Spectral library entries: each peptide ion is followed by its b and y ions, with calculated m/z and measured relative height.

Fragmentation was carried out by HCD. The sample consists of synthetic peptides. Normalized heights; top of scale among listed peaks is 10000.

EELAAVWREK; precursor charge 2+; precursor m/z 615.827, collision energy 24
```
m/z=147.1128 y=1790 ann=y1
m/z=259.0925 y=6948 ann=b2
m/z=276.1554 y=1473 ann=y2
m/z=372.1765 y=4106 ann=b3
m/z=394.7243 y=737 ann=y6²⁺
m/z=430.2429 y=1685 ann=y7²⁺
m/z=432.2565 y=1895 ann=y3
m/z=443.2137 y=2842 ann=b4
m/z=486.7849 y=9580 ann=y8²⁺
m/z=514.2507 y=2632 ann=b5
m/z=542.7747 y=211 ann=b9²⁺
m/z=551.3062 y=2632 ann=y9²⁺
m/z=613.3192 y=2106 ann=b6
m/z=618.3358 y=10000 ann=y4
m/z=717.4042 y=7158 ann=y5
m/z=788.4413 y=9263 ann=y6
m/z=799.3985 y=211 ann=b7
m/z=859.4785 y=7578 ann=y7
m/z=955.4996 y=1158 ann=b8
m/z=972.5625 y=3264 ann=y8
m/z=1084.5422 y=1368 ann=b9
```

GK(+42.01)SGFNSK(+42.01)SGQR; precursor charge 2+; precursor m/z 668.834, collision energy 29
```
m/z=175.1190 y=700 ann=y1
m/z=228.1343 y=4600 ann=b2
m/z=303.1775 y=300 ann=y2
m/z=315.1663 y=2100 ann=b3
m/z=360.1990 y=1300 ann=y3
m/z=372.1878 y=400 ann=b4
m/z=409.7094 y=100 ann=y7²⁺
m/z=447.2310 y=2600 ann=y4
m/z=483.2436 y=200 ann=y8²⁺
m/z=511.7543 y=100 ann=y9²⁺
m/z=519.2562 y=400 ann=b5
m/z=555.2703 y=500 ann=y10²⁺
m/z=617.3365 y=1300 ann=y5
m/z=633.2991 y=100 ann=b6
m/z=640.3231 y=300 ann=y11²⁺
m/z=704.3686 y=2700 ann=y6
m/z=720.3311 y=200 ann=b7
m/z=818.4115 y=3701 ann=y7
m/z=890.4366 y=100 ann=b8
m/z=965.4799 y=1500 ann=y8
m/z=1022.5014 y=4199 ann=y9
m/z=1109.5334 y=10000 ann=y10
```

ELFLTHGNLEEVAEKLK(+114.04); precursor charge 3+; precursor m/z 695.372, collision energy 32
```
m/z=243.1339 y=2900 ann=b2
m/z=261.1557 y=4399 ann=y1
m/z=374.2398 y=2700 ann=y2
m/z=390.2024 y=900 ann=b3
m/z=502.3347 y=2300 ann=y3
m/z=631.3774 y=4399 ann=y4
m/z=642.3170 y=500 ann=b11²⁺
m/z=702.4145 y=10000 ann=y5
m/z=740.8914 y=800 ann=y12²⁺
m/z=741.3930 y=600 ann=b6
m/z=791.4152 y=1300 ann=y13²⁺
m/z=801.4828 y=3000 ann=y6
m/z=912.4574 y=4099 ann=b8
m/z=921.4915 y=3301 ann=y15²⁺
m/z=930.5255 y=2500 ann=y7
m/z=1025.5415 y=1400 ann=b9
m/z=1059.5681 y=700 ann=y8
m/z=1154.5841 y=1899 ann=b10
m/z=1283.6266 y=3101 ann=b11
```

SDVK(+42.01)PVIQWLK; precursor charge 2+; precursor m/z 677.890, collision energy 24
```
m/z=147.1128 y=200 ann=y1
m/z=203.0663 y=200 ann=b2
m/z=260.1969 y=100 ann=y2
m/z=302.1347 y=700 ann=b3
m/z=442.2737 y=100 ann=y7²⁺
m/z=446.2762 y=200 ann=y3
m/z=472.2402 y=3000 ann=b4
m/z=527.3264 y=2100 ann=y8²⁺
m/z=574.3348 y=500 ann=y4
m/z=576.8606 y=1100 ann=y9²⁺
m/z=668.3614 y=200 ann=b6
m/z=687.4188 y=300 ann=y5
m/z=781.4454 y=200 ann=b7
m/z=786.4872 y=200 ann=y6
m/z=883.5400 y=10000 ann=y7
m/z=1053.6455 y=1000 ann=y8
m/z=1208.6674 y=100 ann=b10
```

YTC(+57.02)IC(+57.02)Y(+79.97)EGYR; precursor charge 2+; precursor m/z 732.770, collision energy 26
```
m/z=175.1190 y=1200 ann=y1
m/z=265.1183 y=1801 ann=b2
m/z=338.1823 y=200 ann=y2
m/z=395.2037 y=1200 ann=y3
m/z=425.1489 y=2200 ann=b3
m/z=464.1570 y=600 ann=y6²⁺
m/z=520.6990 y=500 ann=y7²⁺
m/z=524.2463 y=1100 ann=y4
m/z=538.2330 y=600 ann=b4
m/z=600.7143 y=7300 ann=y8²⁺
m/z=651.2382 y=2900 ann=y9²⁺
m/z=767.2760 y=2500 ann=y5
m/z=927.3066 y=10000 ann=y6
m/z=1040.3907 y=5898 ann=y7
m/z=1200.4214 y=3701 ann=y8
m/z=1301.4690 y=300 ann=y9
```

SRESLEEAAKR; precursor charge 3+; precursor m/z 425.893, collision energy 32
```
m/z=175.1190 y=4900 ann=y1
m/z=187.6292 y=900 ann=y3²⁺
m/z=223.1477 y=3000 ann=y4²⁺
m/z=230.6112 y=400 ann=b4²⁺
m/z=244.1404 y=600 ann=b2
m/z=287.1532 y=200 ann=b5²⁺
m/z=287.6690 y=1200 ann=y5²⁺
m/z=303.2139 y=2600 ann=y2
m/z=351.6745 y=200 ann=b6²⁺
m/z=352.1903 y=400 ann=y6²⁺
m/z=373.1830 y=1100 ann=b3
m/z=374.2510 y=6699 ann=y3
m/z=408.7323 y=100 ann=y7²⁺
m/z=416.1958 y=200 ann=b7²⁺
m/z=445.2881 y=9902 ann=y4
m/z=460.2150 y=9600 ann=b4
m/z=573.2991 y=10000 ann=b5
m/z=574.3307 y=8999 ann=y5
m/z=702.3417 y=7500 ann=b6
m/z=703.3734 y=4800 ann=y6
m/z=816.4574 y=100 ann=y7
m/z=831.3843 y=2900 ann=b7
m/z=902.4214 y=300 ann=b8
m/z=973.4585 y=100 ann=b9
```

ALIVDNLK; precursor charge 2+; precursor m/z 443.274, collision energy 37
```
m/z=147.1128 y=2200 ann=y1
m/z=185.1284 y=5601 ann=b2
m/z=260.1969 y=3000 ann=y2
m/z=298.2125 y=400 ann=b3
m/z=374.2398 y=4199 ann=y3
m/z=489.2667 y=6802 ann=y4
m/z=588.3351 y=10000 ann=y5
m/z=701.4192 y=5601 ann=y6
```

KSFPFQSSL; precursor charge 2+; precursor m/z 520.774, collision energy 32
```
m/z=132.1019 y=10000 ann=y1
m/z=216.1343 y=1500 ann=b2
m/z=219.1339 y=9902 ann=y2
m/z=230.6314 y=300 ann=b4²⁺
m/z=304.1656 y=900 ann=b5²⁺
m/z=306.1660 y=2300 ann=y3
m/z=363.2027 y=5898 ann=b3
m/z=368.1949 y=1801 ann=b6²⁺
m/z=411.7109 y=600 ann=b7²⁺
m/z=434.2245 y=1100 ann=y4
m/z=460.2554 y=3799 ann=b4
m/z=581.2930 y=700 ann=y5
m/z=607.3239 y=8398 ann=b5
m/z=678.3457 y=4299 ann=y6
m/z=735.3824 y=4700 ann=b6
m/z=822.4145 y=3401 ann=b7
m/z=825.4141 y=500 ann=y7
m/z=909.4465 y=2800 ann=b8
```

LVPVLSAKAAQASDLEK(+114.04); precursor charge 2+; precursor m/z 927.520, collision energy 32
```
m/z=213.1598 y=1700 ann=b2
m/z=261.1557 y=10000 ann=y1
m/z=310.2125 y=3701 ann=b3
m/z=390.1983 y=2700 ann=y2
m/z=409.2809 y=600 ann=b4
m/z=440.2867 y=500 ann=b9²⁺
m/z=503.2824 y=1801 ann=y3
m/z=618.3093 y=900 ann=y4
m/z=705.3414 y=1000 ann=y5
m/z=723.3834 y=500 ann=y13²⁺
m/z=776.3785 y=1200 ann=y6
m/z=821.4440 y=5601 ann=y15²⁺
m/z=879.5662 y=1100 ann=b9
m/z=975.4742 y=1000 ann=y8
m/z=1046.5112 y=1200 ann=y9
m/z=1174.6062 y=1700 ann=y10
m/z=1245.6433 y=900 ann=y11
m/z=1332.6754 y=2600 ann=y12
m/z=1351.7579 y=800 ann=b14
m/z=1445.7594 y=2000 ann=y13
m/z=1641.8806 y=1899 ann=y15
```

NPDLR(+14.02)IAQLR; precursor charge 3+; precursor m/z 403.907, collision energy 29
```
m/z=175.1190 y=1300 ann=y1
m/z=208.6344 y=100 ann=y3²⁺
m/z=212.1030 y=100 ann=b2
m/z=244.1530 y=100 ann=y4²⁺
m/z=288.2030 y=1400 ann=y2
m/z=385.7534 y=900 ann=y6²⁺
m/z=416.2616 y=3101 ann=y3
m/z=442.2954 y=10000 ann=y7²⁺
m/z=487.2987 y=2200 ann=y4
m/z=499.8089 y=8101 ann=y8²⁺
m/z=548.3353 y=3201 ann=y9²⁺
m/z=600.3828 y=1200 ann=y5
```

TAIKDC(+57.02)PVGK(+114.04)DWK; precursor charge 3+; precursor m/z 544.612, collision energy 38
```
m/z=147.1128 y=3501 ann=y1
m/z=173.0921 y=5000 ann=b2
m/z=286.1761 y=600 ann=b3
m/z=333.1921 y=7100 ann=y2
m/z=345.1680 y=500 ann=b6²⁺
m/z=345.6821 y=400 ann=y4²⁺
m/z=414.2711 y=400 ann=b4
m/z=448.2191 y=2900 ann=y3
m/z=529.2980 y=1000 ann=b5
m/z=552.2687 y=100 ann=y8²⁺
m/z=673.8297 y=900 ann=y10²⁺
m/z=689.3287 y=6802 ann=b6
m/z=690.3569 y=3999 ann=y4
m/z=730.3718 y=900 ann=y11²⁺
m/z=743.3614 y=200 ann=b12²⁺
m/z=747.3784 y=10000 ann=y5
m/z=846.4468 y=2500 ann=y6
m/z=943.4996 y=2200 ann=y7
m/z=1103.5303 y=600 ann=y8
m/z=1218.5571 y=1000 ann=y9
```

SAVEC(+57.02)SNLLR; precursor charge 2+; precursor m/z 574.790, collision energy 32
```
m/z=159.0764 y=3501 ann=b2
m/z=175.1190 y=1600 ann=y1
m/z=258.1448 y=2300 ann=b3
m/z=288.2030 y=1100 ann=y2
m/z=381.7000 y=700 ann=y6²⁺
m/z=387.1874 y=600 ann=b4
m/z=401.2871 y=500 ann=y3
m/z=495.7555 y=600 ann=y8²⁺
m/z=515.3300 y=1000 ann=y4
m/z=602.3621 y=3101 ann=y5
m/z=762.3927 y=8198 ann=y6
m/z=891.4353 y=10000 ann=y7
m/z=990.5037 y=2600 ann=y8
```